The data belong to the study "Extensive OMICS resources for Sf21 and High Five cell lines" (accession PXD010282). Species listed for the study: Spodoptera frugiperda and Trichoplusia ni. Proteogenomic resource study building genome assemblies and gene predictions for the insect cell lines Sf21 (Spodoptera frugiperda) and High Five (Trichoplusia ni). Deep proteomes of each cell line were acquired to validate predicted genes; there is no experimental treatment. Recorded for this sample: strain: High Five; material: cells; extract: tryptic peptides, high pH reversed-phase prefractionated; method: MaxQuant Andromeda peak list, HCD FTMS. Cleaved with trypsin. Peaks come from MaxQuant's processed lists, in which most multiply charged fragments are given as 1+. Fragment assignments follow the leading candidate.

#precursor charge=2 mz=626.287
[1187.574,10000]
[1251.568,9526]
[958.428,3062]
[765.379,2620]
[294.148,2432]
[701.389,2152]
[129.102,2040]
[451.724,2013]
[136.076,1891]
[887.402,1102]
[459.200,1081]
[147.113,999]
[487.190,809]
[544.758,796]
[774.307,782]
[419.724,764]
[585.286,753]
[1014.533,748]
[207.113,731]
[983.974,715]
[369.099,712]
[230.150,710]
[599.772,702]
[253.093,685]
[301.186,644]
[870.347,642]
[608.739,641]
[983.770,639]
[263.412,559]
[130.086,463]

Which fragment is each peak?
147.11 (y1), 294.15 (y2), 765.38 (y7), 451.72 (y8^2), 544.76 (y10^2), 487.19 (b4), 774.31 (b7), 887.40 (b8), 958.43 (b9), 129.10 (y1-H2O), 130.09 (y1-NH3), 230.15 (y2-CH4SO), 301.19 (y3-CH4SO), 419.72 (y8-CH4SO^2), 207.11 (a2), 459.20 (a4), 1251.57 (prec), 136.08 (imm Y)

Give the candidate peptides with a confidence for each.
YADHGETLAM[Oxidation]K (99%)